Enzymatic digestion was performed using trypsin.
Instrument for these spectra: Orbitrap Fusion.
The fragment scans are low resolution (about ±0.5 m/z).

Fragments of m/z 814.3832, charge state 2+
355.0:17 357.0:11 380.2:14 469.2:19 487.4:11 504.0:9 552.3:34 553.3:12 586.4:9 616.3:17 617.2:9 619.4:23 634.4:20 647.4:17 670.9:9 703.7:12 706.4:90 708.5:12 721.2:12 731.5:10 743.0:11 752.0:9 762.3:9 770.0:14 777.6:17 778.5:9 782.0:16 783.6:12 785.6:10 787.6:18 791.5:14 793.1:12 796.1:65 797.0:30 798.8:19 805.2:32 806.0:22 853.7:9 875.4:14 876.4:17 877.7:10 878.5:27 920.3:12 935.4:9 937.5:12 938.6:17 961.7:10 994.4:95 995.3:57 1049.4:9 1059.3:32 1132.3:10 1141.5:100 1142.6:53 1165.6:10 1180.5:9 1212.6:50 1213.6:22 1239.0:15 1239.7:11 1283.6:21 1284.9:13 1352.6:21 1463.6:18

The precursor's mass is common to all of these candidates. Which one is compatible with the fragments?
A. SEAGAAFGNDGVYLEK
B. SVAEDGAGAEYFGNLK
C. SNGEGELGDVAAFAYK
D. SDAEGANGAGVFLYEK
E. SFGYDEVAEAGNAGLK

SEAGAAFGNDGVYLEK, candidate A. Matched b and y ions by option: 16 for A, 1 for B, 0 for C, 3 for D and 2 for E.

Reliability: 0.99
Identified fragments: [(1141.5, "y10+"), (994.4, "y9+"), (706.4, "y14++"), (995.3, "y9+ 13C"), (1142.6, "y10+ 13C"), (1212.6, "y11+"), (552.3, "y4+"), (805.2, "parent-H2O++"), (1213.6, "y11+ 13C"), (1352.6, "b14+"), (1283.6, "y12+"), (634.4, "b7+ or y5-NH3+"), (469.2, "b6-H2O+"), (1463.6, "b15-H2O+"), (616.3, "b7-H2O+"), (937.5, "y8+"), (920.3, "b10+"), (553.3, "y4+ 13C"), (708.5, "y6+"), (670.9, "y13++")]